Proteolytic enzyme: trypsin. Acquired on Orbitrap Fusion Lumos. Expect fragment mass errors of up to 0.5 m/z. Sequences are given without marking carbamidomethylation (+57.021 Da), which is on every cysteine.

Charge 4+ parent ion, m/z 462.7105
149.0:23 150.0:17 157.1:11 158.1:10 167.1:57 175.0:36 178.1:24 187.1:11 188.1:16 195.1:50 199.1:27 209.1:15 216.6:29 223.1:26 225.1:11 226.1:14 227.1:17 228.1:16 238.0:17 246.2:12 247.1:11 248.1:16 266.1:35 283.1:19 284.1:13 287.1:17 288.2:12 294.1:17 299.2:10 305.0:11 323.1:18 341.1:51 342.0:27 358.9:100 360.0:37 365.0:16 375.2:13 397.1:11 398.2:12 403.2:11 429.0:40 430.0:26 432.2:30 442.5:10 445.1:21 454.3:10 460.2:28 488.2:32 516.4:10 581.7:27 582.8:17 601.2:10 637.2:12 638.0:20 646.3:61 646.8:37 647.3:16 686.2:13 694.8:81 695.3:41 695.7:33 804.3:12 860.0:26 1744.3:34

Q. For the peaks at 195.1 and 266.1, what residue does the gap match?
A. The interval measures 71.0 and matches alanine (A), residue mass 71.0.

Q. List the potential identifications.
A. GHAGHPENERCDELAR
Chance of being right: 99%

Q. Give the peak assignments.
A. y1 (175.0), y2 (246.2), y4 (488.2), y9++ (581.7), y10++ (646.3), y11++ (694.8), b2 (195.1), b3 (266.1), b4 (323.1), b7 (686.2), b12+++ (454.3), y1-H2O (157.1), b3-H2O (248.1), a2 (167.1), a3 (238.0), a5 (432.2), b5 or y7++ (460.2)

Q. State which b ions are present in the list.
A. b2, b3, b4, b7 and b12.

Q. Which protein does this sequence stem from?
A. Ribonuclease HI (rnhA, P0A7Y6), residues 123 to 138.

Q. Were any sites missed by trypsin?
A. The enzyme failed to cut after R10, giving a count of 1.